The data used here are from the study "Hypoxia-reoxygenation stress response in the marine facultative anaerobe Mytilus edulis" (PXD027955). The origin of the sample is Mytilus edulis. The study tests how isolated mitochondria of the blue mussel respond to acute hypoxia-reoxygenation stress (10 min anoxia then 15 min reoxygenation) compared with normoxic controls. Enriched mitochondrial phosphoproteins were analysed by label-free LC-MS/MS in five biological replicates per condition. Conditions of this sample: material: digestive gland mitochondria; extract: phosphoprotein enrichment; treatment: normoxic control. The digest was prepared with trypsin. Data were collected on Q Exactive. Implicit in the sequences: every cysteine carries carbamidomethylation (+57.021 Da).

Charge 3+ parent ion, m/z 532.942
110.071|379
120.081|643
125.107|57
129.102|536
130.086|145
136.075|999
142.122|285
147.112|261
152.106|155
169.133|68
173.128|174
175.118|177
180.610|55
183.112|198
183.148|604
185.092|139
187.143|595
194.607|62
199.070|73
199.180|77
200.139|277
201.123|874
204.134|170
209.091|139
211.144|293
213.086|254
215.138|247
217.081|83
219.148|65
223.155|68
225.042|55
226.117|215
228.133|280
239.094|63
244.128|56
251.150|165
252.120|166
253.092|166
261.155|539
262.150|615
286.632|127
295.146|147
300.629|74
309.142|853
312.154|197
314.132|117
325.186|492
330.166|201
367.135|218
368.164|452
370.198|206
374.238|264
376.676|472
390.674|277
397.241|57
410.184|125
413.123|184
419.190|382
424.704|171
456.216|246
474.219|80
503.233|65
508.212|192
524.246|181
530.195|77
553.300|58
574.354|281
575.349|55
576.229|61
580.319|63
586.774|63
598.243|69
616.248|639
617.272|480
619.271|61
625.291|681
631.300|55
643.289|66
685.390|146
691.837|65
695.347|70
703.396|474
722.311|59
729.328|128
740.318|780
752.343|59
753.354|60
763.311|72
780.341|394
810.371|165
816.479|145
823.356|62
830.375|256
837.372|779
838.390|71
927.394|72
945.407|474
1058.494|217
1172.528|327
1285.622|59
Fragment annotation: 147.112 is y1 +K, 204.134 is y2 +G, 456.216 is y4 +HD, 616.248 is y5 +C, 729.328 is y6 +I, 830.375 is y7 +T, 945.407 is y8 +D, 1058.494 is y9 +I, 1172.528 is y10 +N, 586.774 is y10^2, 1285.622 is y11 +L, 691.837 is y12^2 +P, 215.138 is b2 +LT, 129.102 is y1-18, 130.086 is y1-17, 598.243 is y5-18, 927.394 is y8-18, 187.143 is a2, 110.071 is H immonium
Best match: LTPLNIDTICHDGK (near certain)
Modifications: only the fixed ones | Molecular formula: C68H113N19O23S | Theoretical neutral mass: 1595.7977 Da | Observed mass: 1595.804 Da